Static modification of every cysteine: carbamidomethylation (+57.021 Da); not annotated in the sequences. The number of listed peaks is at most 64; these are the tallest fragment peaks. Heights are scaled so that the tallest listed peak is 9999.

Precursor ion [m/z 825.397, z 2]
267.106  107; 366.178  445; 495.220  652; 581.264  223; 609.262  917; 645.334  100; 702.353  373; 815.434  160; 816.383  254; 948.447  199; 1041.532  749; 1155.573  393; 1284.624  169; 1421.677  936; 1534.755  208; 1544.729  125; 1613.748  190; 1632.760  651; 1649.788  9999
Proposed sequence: DIHENPELGNQEVR
Certainty: 99%
Other contenders: none close
PTMs: none
Chemical formula: C68H108N22O26
Theoretical neutral mass: 1648.7805 Da
Explained intensity: 94%
Cleavages seen: 8 of 13
Order not fixed by the main ion series: P6-E7, N10-R14
Assigned peaks: 366.18 -> b3, 495.22 -> b4, 581.26 -> a5, 609.26 -> b5, 645.33 -> y5, 702.35 -> y6, 815.43 -> y7, 816.38 -> p-H2O^2, 948.45 -> b8, 1041.53 -> y9, 1155.57 -> y10, 1284.62 -> y11, 1421.68 -> y12, 1534.76 -> y13, 1649.79 -> p

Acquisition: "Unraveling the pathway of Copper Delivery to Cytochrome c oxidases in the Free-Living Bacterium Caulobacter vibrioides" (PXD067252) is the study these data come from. Species sampled: Caulobacter vibrioides NA1000. Sample details: strain: NA1000; material: whole cells. Enzyme used for proteolysis: trypsin. The peptides were measured on timsTOF Pro.